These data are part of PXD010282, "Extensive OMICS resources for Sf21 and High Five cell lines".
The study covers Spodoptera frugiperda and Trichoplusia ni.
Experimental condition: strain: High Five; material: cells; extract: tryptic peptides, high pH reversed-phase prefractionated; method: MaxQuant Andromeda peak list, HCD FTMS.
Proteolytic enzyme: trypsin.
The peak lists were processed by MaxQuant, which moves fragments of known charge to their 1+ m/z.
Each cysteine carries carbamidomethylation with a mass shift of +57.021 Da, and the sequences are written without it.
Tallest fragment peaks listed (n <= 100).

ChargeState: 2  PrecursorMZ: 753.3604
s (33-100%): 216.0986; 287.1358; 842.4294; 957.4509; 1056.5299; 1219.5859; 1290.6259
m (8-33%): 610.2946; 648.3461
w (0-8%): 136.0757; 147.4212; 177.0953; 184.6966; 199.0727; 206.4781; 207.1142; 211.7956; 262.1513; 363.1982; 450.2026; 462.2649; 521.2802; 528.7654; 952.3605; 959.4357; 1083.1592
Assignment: SQAYVDGHWVTSR
Certainty: confident
Modified residues: none
Elemental formula: C66H96N20O21
Mass error: +0.2 ppm
Matched intensity: 93%
Bond coverage: 9 of 12
Taxon: Trichoplusia ni
Precursor neutral mass: 1504.706 Da
Order taken from the database: S1-Q2, G7-H8, S12-R13
What each peak is:
- y2, 262.15
- y3, 363.20
- y4, 462.26
- y5, 648.35
- y7, 842.43
- y8, 957.45
- y9, 1056.53
- y9 2+, 528.77
- y10, 1219.59
- y10 2+, 610.29
- y11, 1290.63
- b2, 216.10
- b3, 287.14
- b4, 450.20
- b2-NH3, 199.07
- immonium Y, 136.08